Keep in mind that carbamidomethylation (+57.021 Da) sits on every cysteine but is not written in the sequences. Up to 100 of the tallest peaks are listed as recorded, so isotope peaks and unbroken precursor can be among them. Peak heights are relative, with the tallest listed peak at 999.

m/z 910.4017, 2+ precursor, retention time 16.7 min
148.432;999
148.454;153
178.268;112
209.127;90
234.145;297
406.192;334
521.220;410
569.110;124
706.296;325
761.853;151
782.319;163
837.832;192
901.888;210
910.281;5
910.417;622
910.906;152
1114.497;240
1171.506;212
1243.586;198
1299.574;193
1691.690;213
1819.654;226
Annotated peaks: b2-NH3 = 209.127, y2 = 234.145, y4 = 406.192, y5 = 521.220, y7 = 706.296, y16-NH3^2+ = 837.832, prec-NH3^2+ = 901.888, b10 = 1114.497, b12 = 1299.574, y16 = 1691.690
Shortlist:
1) KPSDEDEANKGQN(+0.98)GDSK (prob. 90%)
Formula: C71H114N22O34; Monoisotopic mass: 1818.7868 Da; Share of listed intensity explained: 45%; Bond coverage: 5 of 16; Precursor neutral mass: 1818.789 Da; Residues whose order the peaks leave open: P2-K10, G11-Q12, G14-D15, S16-K17

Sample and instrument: Sample conditions: organism: Cuerna striata; material: spermatostyles (pooled from several males); extract: SDS-PAGE gel slice, in-gel tryptic digest; fraction: gel slice 4. enzyme=trypsin. Tandem mass spectra were obtained on Orbitrap Fusion Lumos.